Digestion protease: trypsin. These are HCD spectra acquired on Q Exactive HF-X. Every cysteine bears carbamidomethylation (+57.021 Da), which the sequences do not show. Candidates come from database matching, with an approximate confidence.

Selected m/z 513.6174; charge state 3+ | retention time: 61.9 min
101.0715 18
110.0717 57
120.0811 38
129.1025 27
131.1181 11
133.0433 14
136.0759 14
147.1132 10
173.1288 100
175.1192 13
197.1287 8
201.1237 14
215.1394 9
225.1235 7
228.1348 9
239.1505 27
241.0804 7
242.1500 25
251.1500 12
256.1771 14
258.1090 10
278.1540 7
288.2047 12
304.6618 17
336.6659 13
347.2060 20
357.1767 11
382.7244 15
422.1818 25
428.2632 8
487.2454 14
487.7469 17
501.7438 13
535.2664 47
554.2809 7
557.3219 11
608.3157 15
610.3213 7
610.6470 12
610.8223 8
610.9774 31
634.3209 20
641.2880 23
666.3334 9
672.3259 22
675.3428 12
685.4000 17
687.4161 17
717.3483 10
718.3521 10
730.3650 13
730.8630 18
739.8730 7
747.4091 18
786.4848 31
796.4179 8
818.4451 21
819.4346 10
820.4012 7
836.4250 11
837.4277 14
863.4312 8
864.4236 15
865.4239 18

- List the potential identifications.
  1. LHKNDIAINELMK (prob. 99%)

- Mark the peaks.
  y1 147.1132
y2 278.1540
y5 634.3209
y6 747.4091
y7 818.4451
b2 251.1500
b5 608.3157
b5++ 304.6618
y1-H2O 129.1025
Imm-H 110.0717
Likely also present: VRPGFCFHLCSR, 3+, precursor 512.58. Ions: y1 175.1192, b2 256.1771, y3 422.1818, y4 535.2664, b5 557.3219, y5 672.3259, b6 717.3483, b7 864.4236